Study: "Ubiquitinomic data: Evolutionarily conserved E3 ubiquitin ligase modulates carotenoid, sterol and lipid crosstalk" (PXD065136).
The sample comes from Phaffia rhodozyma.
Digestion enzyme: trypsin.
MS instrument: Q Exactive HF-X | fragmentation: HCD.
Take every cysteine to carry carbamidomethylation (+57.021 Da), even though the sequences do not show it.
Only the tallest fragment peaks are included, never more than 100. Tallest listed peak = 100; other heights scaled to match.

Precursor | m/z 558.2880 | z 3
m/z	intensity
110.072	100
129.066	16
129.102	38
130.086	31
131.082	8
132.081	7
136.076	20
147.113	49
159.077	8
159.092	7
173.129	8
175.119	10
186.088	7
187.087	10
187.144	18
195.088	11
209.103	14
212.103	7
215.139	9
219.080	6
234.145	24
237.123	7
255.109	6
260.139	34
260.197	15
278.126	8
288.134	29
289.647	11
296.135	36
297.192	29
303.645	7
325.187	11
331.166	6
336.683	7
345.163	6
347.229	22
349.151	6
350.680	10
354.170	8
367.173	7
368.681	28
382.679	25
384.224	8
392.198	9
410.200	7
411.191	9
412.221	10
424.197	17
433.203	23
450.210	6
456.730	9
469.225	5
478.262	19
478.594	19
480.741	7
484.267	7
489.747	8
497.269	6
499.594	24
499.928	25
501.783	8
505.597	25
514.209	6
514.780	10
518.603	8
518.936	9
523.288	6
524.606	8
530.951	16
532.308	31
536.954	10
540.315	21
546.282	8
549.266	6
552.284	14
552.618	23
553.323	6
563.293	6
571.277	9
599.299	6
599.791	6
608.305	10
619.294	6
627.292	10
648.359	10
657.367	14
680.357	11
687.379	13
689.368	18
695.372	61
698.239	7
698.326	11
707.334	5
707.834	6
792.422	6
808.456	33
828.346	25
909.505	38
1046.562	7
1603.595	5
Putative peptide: TGHAM(+15.99)LHTLYGQSLK
Certainty: firm, 99%
Molecular formula: C73H117N21O22S | Mass error: +1.1 ppm | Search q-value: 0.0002 | Source protein: Succinate dehydrogenase [ubiquinone] flavoprotein subunit, mitochondrial (A0A0F7SV99) | Species: Phaffia rhodozyma | Precursor neutral mass: 1671.842 Da | Order taken from the database: none
What each peak is: 110.07 [immonium H]; 129.10 [y1-H2O]; 130.09 [y1-NH3]; 131.08 [a2]; 136.08 [immonium Y]; 147.11 [y1]; 159.08 [b2]; 186.09 [int GQ]; 187.14 [int TL-CO]; 195.09 [int GH]; 209.10 [int HA]; 215.14 [int TL]; 219.08 [int AM(+15.99)]; 260.20 [y2]; 278.13 [b3-H2O]; 296.14 [b3]; 347.23 [y3]; 349.15 [int YGQ]; 367.17 [b4]; 382.68 [b7++]; 424.20 [b8-H2O++]; 433.20 [b8++]; 450.21 [b5-CH4SO]; 469.23 [int HAM(+15.99)L]; 480.74 [b9-H2O++]; 489.75 [b9++]; 505.60 [y13+++]; 514.21 [b5]; 514.78 [y9-H2O++]; 524.61 [y14+++]; 532.31 [y5]; 536.95 [p-CH4SO+++]; 552.28 [p-H2O+++]; 552.62 [p-H2O+++ isotope]; 563.29 [b6-CH4SO]; 571.28 [b10++]; 599.30 [a6]; 599.79 [b11++]; 627.29 [b6]; 657.37 [y12-CH4SO++]; 680.36 [y12-H2O++]; 689.37 [y12++]; 695.37 [y6]; 698.33 [b13-H2O++]; 707.33 [b13++]; 707.83 [b13++ isotope]; 808.46 [y7]; 909.51 [y8]; 1046.56 [y9]